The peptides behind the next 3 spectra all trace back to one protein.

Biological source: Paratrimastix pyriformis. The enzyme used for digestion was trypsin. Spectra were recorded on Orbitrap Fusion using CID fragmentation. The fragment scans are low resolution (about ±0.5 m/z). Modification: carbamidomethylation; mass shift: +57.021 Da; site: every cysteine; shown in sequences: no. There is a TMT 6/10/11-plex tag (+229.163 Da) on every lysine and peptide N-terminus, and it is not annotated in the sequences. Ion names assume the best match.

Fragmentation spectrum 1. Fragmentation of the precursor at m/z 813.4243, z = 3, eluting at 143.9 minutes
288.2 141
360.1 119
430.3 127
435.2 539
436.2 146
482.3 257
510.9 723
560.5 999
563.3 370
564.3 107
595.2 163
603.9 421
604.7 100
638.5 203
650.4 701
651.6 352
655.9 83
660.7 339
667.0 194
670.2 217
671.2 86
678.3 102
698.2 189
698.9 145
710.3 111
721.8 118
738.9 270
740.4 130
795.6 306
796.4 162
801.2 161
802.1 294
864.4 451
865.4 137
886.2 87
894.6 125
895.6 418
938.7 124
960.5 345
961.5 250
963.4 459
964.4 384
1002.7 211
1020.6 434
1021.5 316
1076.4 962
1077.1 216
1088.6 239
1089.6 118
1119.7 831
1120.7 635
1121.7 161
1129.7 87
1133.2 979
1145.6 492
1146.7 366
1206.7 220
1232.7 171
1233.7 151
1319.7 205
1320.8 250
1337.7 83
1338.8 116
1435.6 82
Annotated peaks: y2 = 288.2, y3 = 435.2, y4 = 563.3, y5 = 650.4, y7 = 960.5, y8 = 1088.6, y9 = 1145.6, y10 = 1232.7, y11 = 1319.7, y11++ = 660.7, y12++ = 710.3, b2 = 430.3, b4 = 678.3, b6 = 864.4, b7 = 963.4, b8 = 1020.6, b8++ = 510.9, b9 = 1119.7, b10 = 1206.7, b10++ = 603.9, b13++ = 740.4, b16++ = 938.7, b17++ = 1002.7, b18++ = 1076.4, b11-H2O++ = 638.5, b12-H2O++ = 667.0, y3 iso1 = 436.2, y4 iso1 = 564.3, b6 iso1 = 865.4, y7 iso1 = 961.5, b8 iso1 = 1021.5, y8 iso1 = 1089.6, b9 iso1 = 1120.7, y9 iso1 = 1146.7, y10 iso1 = 1233.7
Ranked matches:
1. TVTFGEVGVSSGQFYSQFLR 0.99

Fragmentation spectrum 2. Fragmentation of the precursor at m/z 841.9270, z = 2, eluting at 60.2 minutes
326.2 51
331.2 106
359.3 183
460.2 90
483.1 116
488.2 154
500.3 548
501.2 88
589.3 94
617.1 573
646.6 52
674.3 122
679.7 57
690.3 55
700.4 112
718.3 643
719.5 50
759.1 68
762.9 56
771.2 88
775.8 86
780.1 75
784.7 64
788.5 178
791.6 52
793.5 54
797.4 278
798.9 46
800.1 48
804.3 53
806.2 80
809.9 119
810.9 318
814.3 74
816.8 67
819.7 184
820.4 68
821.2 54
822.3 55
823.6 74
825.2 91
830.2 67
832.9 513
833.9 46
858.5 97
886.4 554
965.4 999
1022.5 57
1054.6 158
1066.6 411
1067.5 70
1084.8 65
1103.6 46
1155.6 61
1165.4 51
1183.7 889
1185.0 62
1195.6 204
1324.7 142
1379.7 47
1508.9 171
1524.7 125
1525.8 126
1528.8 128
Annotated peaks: y4 = 500.3, y9 = 965.4, y10 = 1066.6, y11 = 1195.6, y12 = 1324.7, b1 = 359.3, b2 = 488.2, b3 = 617.1, b4 = 718.3, b6 = 886.4, b8 = 1054.6, b9 = 1183.7, b11 = 1379.7, b12 = 1508.9, b9-H2O = 1165.4, a1 = 331.2, a2 = 460.2, a3 = 589.3, a4 = 690.3, a6 = 858.5, a9 = 1155.6, y9++ or y4-NH3 = 483.1, y6 or b4-H2O = 700.4, y7 or b5-H2O = 797.4, parent-H2O++ = 832.9, y4 iso1 = 501.2, y10 iso1 = 1067.5
Ranked matches:
1. EEETPAPAEPVER 0.99

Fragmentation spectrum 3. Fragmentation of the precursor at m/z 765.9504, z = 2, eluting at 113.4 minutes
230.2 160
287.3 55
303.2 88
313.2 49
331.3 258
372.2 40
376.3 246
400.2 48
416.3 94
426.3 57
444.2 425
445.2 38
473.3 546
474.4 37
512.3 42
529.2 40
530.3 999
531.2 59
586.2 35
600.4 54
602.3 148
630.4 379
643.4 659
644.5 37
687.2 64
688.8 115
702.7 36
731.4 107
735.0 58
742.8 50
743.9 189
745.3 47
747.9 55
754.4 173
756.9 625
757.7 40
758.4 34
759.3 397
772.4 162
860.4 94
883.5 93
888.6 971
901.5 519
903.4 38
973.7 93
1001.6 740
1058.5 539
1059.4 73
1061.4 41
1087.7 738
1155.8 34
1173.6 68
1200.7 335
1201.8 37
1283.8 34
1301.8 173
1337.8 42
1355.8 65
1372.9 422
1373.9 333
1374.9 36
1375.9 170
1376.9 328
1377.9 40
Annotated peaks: y1 = 376.3, y2 = 473.3, y3 = 530.3, y4 = 643.4, y5 = 772.4, y6 = 901.5, y7 = 1087.7, y8 = 1200.7, b1 = 331.3, b2 = 444.2, b3 = 630.4, b4 = 759.3, b6 = 1001.6, b7 = 1058.5, y3-H2O = 512.3, y5-H2O = 754.4, y6-H2O = 883.5, b2-H2O = 426.3, a1 = 303.2, a2 = 416.3, a3 = 602.3, a4 = 731.4, a5 = 860.4, parent-H2O++ = 756.9, b2 iso1 = 445.2, y2 iso1 = 474.4, y3 iso1 = 531.2, y4 iso1 = 644.5, b7 iso1 = 1059.4, y8 iso1 = 1201.8
Ranked matches:
1. TLWEELGPK 0.99

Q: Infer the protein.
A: Calnexin (PAPYR_413, A0ABQ8UVM9).

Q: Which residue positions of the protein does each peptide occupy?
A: TLWEELGPK (283-291), TVTFGEVGVSSGQFYSQFLR (320-339), EEETPAPAEPVER (988-1000).

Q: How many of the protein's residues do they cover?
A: Coverage = 42/1013 residues = 4%.